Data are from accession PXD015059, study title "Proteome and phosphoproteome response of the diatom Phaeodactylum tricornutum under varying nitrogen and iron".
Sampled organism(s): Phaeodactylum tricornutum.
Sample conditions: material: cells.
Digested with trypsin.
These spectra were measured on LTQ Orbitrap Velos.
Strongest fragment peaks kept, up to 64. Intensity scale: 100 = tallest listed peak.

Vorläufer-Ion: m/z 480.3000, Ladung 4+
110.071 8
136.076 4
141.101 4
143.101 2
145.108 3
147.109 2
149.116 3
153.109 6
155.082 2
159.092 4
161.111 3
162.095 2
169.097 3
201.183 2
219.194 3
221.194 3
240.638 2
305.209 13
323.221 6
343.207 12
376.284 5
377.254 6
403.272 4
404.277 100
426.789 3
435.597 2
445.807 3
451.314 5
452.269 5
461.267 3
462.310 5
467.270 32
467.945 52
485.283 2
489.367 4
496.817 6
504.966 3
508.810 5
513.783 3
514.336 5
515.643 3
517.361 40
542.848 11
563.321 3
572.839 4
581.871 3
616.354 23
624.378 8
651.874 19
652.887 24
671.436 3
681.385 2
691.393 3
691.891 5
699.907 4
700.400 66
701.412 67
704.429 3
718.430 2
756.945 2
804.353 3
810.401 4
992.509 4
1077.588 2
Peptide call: [iTRAQ8plex]-VIPGYGHAVLRK[iTRAQ8plex], very strong
Calculated monoisotopic mass: 1917.1774 Da
Bond coverage: 8 of 11
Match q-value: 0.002
Residues the ladder does not order: A8-R11
Matched peaks: b1 at 404.277; y10++ at 701.412; y10+++ at 467.945; b2 at 517.361; y9++ at 652.887; tag ion at 305.209; y7++ at 542.848; y8++ at 624.378; H immonium at 110.071; y1 at 451.314; a1 at 376.284; y6++ at 514.336; Y immonium at 136.076; a2 at 489.367; y5++ at 445.807; b4 at 671.436; PG internal at 155.082; y9+++ at 435.597